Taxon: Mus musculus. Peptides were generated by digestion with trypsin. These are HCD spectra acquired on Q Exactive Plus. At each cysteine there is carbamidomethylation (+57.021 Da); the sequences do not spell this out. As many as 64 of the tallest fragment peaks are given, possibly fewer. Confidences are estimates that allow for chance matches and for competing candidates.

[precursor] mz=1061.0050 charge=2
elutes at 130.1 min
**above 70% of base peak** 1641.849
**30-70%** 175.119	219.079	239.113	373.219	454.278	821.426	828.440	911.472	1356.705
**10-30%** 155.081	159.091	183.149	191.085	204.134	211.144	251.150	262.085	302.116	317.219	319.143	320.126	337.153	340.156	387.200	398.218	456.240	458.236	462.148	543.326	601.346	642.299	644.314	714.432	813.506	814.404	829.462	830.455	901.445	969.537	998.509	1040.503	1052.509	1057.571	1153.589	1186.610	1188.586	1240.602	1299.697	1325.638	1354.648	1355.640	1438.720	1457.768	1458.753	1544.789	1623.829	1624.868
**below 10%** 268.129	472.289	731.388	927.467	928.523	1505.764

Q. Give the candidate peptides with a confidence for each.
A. SMTCPSTGLEEDVLFHIGK (prob. 0.99)

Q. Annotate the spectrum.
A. 204.134 = y2, 317.219 = y3, 454.278 = y4, 601.346 = y5, 714.432 = y6, 813.506 = y7, 928.523 = y8, 1057.571 = y9, 1186.610 = y10, 1299.697 = y11, 1356.705 = y12, 1457.768 = y13, 1544.789 = y14, 1641.849 = y15, 821.426 = y15++, 901.445 = y16++, 219.079 = b2, 320.126 = b3, 1623.829 = y15-H2O, 302.116 = b3-H2O, 462.148 = b4-H2O, 191.085 = a2, 251.150 = HI internal, 262.085 = TC internal, 398.218 = LFH internal

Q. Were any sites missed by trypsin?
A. No, none.